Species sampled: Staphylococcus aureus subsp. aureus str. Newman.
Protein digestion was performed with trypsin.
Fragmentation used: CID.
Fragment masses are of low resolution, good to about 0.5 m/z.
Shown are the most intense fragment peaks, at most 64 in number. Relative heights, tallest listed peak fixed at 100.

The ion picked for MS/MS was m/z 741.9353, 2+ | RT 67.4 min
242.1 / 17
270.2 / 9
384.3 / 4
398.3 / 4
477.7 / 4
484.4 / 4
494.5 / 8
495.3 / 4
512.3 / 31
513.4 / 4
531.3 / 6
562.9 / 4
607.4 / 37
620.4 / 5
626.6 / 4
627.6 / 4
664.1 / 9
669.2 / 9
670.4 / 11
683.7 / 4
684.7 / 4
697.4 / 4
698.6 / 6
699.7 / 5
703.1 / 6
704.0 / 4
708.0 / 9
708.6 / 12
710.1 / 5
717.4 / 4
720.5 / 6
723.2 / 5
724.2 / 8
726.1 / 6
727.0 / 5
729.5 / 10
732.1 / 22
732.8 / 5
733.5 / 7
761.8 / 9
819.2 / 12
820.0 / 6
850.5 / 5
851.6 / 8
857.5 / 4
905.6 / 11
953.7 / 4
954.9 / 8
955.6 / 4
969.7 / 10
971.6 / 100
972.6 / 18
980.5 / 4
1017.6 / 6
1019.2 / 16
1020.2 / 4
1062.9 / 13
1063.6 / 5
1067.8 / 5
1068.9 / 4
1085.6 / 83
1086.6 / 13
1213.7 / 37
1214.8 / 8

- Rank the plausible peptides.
  * [Carbamidomethyl]-VIKNPETIATAIR [0.85]
* other [0.15]

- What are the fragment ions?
  242.1 is a2, 270.2 is b2, 398.3 is b3, 484.4 is a4, 494.5 is b4-H2O, 512.3 is b4, 531.3 is y5, 607.4 is y11²⁺, 664.1 is y12²⁺, 720.5 is b6-H2O, 857.5 is y8-NH3, 971.6 is y9, 972.6 is y9 M+1, 1085.6 is y10, 1086.6 is y10 M+1, 1213.7 is y11, 1214.8 is y11 M+1

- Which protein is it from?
  Threonine synthase (thrC, A0A0H3KG89), residues 230 to 242.